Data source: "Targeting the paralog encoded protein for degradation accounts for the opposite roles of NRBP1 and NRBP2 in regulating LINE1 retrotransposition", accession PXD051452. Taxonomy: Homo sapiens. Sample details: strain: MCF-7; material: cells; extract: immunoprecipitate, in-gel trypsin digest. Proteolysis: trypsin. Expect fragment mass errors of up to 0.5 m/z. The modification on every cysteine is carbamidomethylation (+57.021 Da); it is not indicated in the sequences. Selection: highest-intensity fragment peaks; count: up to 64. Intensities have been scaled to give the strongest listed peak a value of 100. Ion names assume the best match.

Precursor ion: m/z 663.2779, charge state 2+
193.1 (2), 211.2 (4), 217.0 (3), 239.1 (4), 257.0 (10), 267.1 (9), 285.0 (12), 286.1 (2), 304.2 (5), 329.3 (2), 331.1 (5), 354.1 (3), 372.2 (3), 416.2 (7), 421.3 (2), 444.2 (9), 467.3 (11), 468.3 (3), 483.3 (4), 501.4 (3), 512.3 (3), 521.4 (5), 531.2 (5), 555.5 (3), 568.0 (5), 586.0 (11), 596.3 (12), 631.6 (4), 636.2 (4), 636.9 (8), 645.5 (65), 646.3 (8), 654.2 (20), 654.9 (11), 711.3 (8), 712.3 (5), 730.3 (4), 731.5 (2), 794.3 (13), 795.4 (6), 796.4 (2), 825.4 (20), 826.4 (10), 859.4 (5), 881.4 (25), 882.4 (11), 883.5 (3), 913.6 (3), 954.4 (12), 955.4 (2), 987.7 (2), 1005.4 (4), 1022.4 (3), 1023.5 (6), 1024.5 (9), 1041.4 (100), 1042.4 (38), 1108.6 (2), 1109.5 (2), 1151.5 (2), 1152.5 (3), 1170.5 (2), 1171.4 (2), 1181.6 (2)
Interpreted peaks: y2 304.2 | y3 467.3 | y4 596.3 | y5 711.3 | y6 825.4 | y7 954.4 | y8 1041.4 | y8^2 521.4 | y9 1170.5 | y9^2 586.0 | b2 285.0 | b3 372.2 | b4 501.4 | b6 730.3 | b7 859.4 | b8 1022.4 | b9 1151.5 | y8-H2O 1023.5 | y8-NH3 1024.5 | y9-H2O 1152.5 | b2-H2O 267.1 | b3-H2O 354.1 | b4-H2O 483.3 | b8-NH3 1005.4 | a2 257.0 | parent-H2O^2 654.2 | y3 isotope 468.3 | y6 isotope 826.4 | y7 isotope 955.4 | y8 isotope 1042.4
Interpretation: (+42.01)-LESENDEYER
Probability correct: 0.80